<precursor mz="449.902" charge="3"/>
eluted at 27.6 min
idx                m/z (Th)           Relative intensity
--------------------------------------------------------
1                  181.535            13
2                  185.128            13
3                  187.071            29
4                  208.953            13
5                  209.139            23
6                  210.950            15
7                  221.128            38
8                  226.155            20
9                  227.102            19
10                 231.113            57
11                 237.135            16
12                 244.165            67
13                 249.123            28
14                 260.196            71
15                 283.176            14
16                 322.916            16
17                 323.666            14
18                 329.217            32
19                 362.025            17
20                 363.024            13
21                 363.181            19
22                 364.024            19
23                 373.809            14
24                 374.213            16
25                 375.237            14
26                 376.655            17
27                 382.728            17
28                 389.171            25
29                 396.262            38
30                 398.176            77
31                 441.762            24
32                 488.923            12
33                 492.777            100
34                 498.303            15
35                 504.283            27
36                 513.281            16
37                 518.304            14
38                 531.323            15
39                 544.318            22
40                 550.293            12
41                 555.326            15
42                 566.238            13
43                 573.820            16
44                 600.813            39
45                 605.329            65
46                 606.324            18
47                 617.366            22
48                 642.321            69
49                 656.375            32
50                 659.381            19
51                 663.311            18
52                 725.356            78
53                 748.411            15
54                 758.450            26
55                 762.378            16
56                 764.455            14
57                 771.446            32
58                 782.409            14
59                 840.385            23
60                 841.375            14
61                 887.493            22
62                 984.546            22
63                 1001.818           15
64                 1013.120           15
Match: FTDPEVQRDIK (firm, 99%)
Elemental formula: C59H94N16O20 | Theoretical neutral mass: 1346.6830 Da | Bonds covered: 8 of 10 | Protein match: Iron-sulfur cluster biogenesis chaperone, mitochondrial (CTHT_0033740, G0S5V3) | Protein positions: 116-126 | Taxon: Chaetomium thermophilum
Assigned peaks:
  221.128 a2
  231.113 b2-H2O
  249.123 b2
  260.196 y2
  492.777 y8++
  513.281 internal EVQR
  531.323 y4
  550.293 y9++
  600.813 y10++
  659.381 y5
  725.356 internal PEVQRD
  758.450 y6
  887.493 y7
  984.546 y8

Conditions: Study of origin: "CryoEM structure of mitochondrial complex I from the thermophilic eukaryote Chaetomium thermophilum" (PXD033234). The sample under study is from Thermochaetoides thermophila. Experimental condition: material: purified mitochondrial complex I. enzyme=trypsin. MS instrument: Orbitrap Fusion Lumos | fragmentation: HCD.